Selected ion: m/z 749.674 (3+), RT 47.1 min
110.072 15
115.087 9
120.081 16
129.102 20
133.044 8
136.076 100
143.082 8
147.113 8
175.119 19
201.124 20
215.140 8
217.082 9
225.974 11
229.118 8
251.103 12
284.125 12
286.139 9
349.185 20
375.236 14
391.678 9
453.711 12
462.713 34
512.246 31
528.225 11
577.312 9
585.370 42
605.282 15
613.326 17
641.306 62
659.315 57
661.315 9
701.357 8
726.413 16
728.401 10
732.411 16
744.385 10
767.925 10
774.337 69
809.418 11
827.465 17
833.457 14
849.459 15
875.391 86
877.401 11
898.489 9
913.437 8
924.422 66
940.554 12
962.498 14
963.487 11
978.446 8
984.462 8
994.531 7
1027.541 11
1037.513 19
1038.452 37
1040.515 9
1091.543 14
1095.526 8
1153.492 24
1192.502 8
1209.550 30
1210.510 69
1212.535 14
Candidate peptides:
1. AATM[Oxidation]HLPADIGDYTDFYSSR [98%]
Molecular formula: C98H143N25O34S
Monoisotopic mass: 2245.9950 Da
Matched intensity: 68%
Bond coverage: 13 of 19
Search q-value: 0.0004
Observed mass: 2246.000 Da
Peptide ends: one end was not made by the enzyme
Annotated peaks: 136.076 = immonium Y, 875.391 = y7, 774.337 = y6, 1210.510 = y10, 924.422 = b9, 641.306 = b6, 659.315 = y5, 1038.452 = y8, 462.713 = b9^2, 512.246 = y4, 1209.550 = b12, 1153.492 = y9, 349.185 = y3, 201.124 = int(DI-CO), 1037.513 = b10, 175.119 = y1, 120.081 = immonium F, 110.072 = immonium H, 605.282 = b12^2, 453.711 = b9-H2O^2, 251.103 = int(YS), 284.125 = int(PAD), 528.225 = b5, 577.312 = b6-CH4SO, 217.082 = int(TD), 286.139 = int(DIG), 115.087 = a2, 143.082 = b2, 1192.502 = y10-H2O, 229.118 = int(DI)

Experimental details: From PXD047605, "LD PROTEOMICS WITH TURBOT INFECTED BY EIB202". The origin of the sample is Scophthalmus maximus. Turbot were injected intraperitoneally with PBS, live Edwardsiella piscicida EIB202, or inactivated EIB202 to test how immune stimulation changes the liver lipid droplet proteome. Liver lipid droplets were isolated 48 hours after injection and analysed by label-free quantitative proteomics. The sample: material: liver lipid droplets; time: 48 hours post-injection; treatment: PBS injection (control). Digest: trypsin. MS/MS on Q Exactive HF, fragmentation by HCD.